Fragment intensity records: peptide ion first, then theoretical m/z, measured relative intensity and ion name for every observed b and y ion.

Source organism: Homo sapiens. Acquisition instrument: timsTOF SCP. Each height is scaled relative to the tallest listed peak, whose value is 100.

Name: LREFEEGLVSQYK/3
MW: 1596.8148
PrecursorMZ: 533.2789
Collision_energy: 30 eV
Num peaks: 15
270.19 49 b2
310.18 39 y2
438.23 46 y3
462.25 40 y8(2+)
525.27 100 y4
546.30 73 b4
624.34 38 y5
644.83 26 b11(2+)
675.35 54 b5
737.42 64 y6
794.44 6 y7
804.39 27 b6
861.41 5 b7
923.48 51 y8
974.49 35 b8

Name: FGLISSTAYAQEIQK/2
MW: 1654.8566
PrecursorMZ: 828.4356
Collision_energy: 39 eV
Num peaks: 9
318.18 42 b3
431.27 100 b4
517.30 52 y4
716.39 52 y6
879.46 56 y7
940.48 40 b9
1051.54 34 y9
1139.57 31 b11
1338.69 26 y12

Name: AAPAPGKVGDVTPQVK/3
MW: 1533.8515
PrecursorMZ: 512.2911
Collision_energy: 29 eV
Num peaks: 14
240.13 22 b3
246.18 63 y2
374.24 27 y3
471.29 37 y4
535.81 91 y10(2+)
564.32 68 y11(2+)
572.34 23 y5
612.85 75 y12(2+)
648.37 100 y13(2+)
671.41 28 y6
696.90 43 y14(2+)
786.44 46 y7
843.46 65 y8
942.53 38 y9

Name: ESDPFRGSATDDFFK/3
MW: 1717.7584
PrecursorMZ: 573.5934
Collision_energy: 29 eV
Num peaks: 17
294.18 58 y2
332.11 26 b3
422.20 28 y7(2+)
441.25 61 y3
556.28 5 y4
572.28 41 y10(2+)
645.81 43 y11(2+)
671.30 33 y5
694.34 100 y12(2+)
732.33 67 b6
751.85 48 y13(2+)
772.35 34 y6
795.37 51 y14(2+)
843.39 47 y7
930.42 20 y8
947.42 51 b9
987.44 45 y9

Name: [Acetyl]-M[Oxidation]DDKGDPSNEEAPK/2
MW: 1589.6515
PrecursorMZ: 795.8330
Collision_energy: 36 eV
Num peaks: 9
244.17 69 y2
573.29 80 y5
605.22 100 b5
720.25 56 b6
774.36 50 y7
871.42 63 y8
986.44 34 y9
1043.46 56 y10
1347.50 49 b12

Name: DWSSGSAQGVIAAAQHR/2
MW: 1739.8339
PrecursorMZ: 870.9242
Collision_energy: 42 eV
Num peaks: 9
440.24 27 y3
511.27 100 y4
533.20 49 b5
582.31 35 y5
620.23 75 b6
653.35 56 y6
766.43 43 y7
922.52 23 y9
975.42 54 b10

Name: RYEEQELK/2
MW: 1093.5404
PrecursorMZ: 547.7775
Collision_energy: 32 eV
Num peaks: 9
260.20 64 y2
320.17 93 b2
389.24 40 y3
449.21 64 b3
578.26 83 b4
646.34 100 y5
706.32 17 b5
835.36 23 b6
948.44 32 b7

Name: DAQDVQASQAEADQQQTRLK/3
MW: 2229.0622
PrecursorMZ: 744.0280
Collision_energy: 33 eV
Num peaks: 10
416.30 70 y3
430.16 79 b4
529.23 51 b5
657.28 71 b6
728.32 44 b7
751.88 72 y13(2+)
787.40 66 y14(2+)
851.43 60 y15(2+)
900.96 100 y16(2+)
1016.55 33 y8